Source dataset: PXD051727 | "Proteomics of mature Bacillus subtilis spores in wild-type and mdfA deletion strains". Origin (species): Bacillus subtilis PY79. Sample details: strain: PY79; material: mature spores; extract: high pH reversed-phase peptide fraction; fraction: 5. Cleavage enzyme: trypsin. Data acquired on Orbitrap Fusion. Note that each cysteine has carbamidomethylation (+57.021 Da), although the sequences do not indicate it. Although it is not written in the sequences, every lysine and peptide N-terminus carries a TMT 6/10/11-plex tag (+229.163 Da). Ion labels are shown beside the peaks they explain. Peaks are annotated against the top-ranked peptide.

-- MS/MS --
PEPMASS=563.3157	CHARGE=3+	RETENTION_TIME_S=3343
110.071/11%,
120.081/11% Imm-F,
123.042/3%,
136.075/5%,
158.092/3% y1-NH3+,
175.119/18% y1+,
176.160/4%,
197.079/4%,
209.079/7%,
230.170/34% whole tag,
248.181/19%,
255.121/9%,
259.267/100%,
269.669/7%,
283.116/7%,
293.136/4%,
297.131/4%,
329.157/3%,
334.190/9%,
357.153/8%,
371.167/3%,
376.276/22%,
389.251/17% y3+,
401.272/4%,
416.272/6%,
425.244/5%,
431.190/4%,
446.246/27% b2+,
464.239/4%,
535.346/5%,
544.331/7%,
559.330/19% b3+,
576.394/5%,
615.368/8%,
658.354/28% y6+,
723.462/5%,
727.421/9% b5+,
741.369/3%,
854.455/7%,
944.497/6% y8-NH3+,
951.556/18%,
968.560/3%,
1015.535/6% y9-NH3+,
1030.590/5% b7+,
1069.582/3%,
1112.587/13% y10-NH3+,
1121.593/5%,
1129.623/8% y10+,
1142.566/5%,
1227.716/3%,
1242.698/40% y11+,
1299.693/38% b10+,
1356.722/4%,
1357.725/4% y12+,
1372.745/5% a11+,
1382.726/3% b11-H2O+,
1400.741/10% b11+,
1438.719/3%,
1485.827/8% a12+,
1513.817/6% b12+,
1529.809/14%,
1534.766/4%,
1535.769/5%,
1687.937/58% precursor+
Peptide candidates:
1. TDLPAFRPGDTLR | 0.99
PTMs: only the fixed ones; Elemental formula: C72[13C]4H123N20[15N]O22; Calculated mass: 1686.9256 Da; Intensity explained: 51%; Backbone bonds with an ion: 8 of 12; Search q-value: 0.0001; Source protein: Large ribosomal subunit protein bL19 (rplS, O31742); Location: 15-27; Organism: Bacillus subtilis; Measured neutral mass: 1686.925 Da